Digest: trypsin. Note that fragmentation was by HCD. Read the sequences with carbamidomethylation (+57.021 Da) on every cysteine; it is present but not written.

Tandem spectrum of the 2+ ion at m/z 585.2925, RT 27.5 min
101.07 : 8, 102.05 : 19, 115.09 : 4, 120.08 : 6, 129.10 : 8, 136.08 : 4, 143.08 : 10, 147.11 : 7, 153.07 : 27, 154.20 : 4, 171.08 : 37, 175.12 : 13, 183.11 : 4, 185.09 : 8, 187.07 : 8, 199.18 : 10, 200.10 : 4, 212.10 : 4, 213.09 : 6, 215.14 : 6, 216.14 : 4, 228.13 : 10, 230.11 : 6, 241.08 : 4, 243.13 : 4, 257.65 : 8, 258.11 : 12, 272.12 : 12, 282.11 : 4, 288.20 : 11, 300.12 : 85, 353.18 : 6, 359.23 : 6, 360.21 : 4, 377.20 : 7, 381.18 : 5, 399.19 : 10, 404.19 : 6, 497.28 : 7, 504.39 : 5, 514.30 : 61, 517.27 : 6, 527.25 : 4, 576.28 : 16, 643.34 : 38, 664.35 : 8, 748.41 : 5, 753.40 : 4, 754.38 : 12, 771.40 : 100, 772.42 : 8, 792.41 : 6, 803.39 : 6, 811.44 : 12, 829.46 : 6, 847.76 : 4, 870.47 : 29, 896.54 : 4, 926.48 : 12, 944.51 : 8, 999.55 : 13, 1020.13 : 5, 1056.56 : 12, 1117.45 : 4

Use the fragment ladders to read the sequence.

Taking the precursor at m/z 585.2925 with its charge of 2+, we get a neutral mass of 1168.570 Da.

For the y series, read from the C-terminus and start from water plus a proton (19.018):
y1 175.12: +156.10 = R
y2 288.20: +113.08 = L/I
y4 514.30: +226.10 = a mass that would fit E + P
y5 643.34: +129.04 = E
y6 771.40: +128.06 = Q
y7 870.47: +99.07 = V
Going from the last y ion to the whole peptide (MH+): 299.11 = a gap, not read here

b ions: N-terminus first, starting mass one proton (1.007):
b 171.08: +170.07 = a gap, not read here
b 300.12: +129.04 = E
b 399.19: +99.07 = V
b 527.25: +128.06 = Q

Together the steps give <gap 170.07>EVQE<gap 226.10>LR, with each open stretch written as its mass. Read L as L or I.

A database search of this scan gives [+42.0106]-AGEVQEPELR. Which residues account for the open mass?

The gap of 170.07 is [+42.0106]-AG, calculated 170.069.
The gap of 226.10 is PE, calculated 226.095.
Its calculated mass is 1168.572 Da, and the precursor gives 1168.570.

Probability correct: 0.99
Fragment assignments: 101.07 immonium Q, 102.05 immonium E, 143.08 a2, 153.07 b2-H2O, 171.08 b2, 175.12 y1, 187.07 internal GE, 215.14 internal EL-CO, 228.13 internal VQ, 230.11 internal QE-CO, 243.13 internal EL, 258.11 internal QE, 272.12 a3, 282.11 b3-H2O, 288.20 y2, 300.12 b3, 377.20 y6-H2O^2+, 381.18 b4-H2O, 399.19 b4, 514.30 y4, 527.25 b5, 576.28 parent-H2O^2+, 643.34 y5, 771.40 y6, 870.47 y7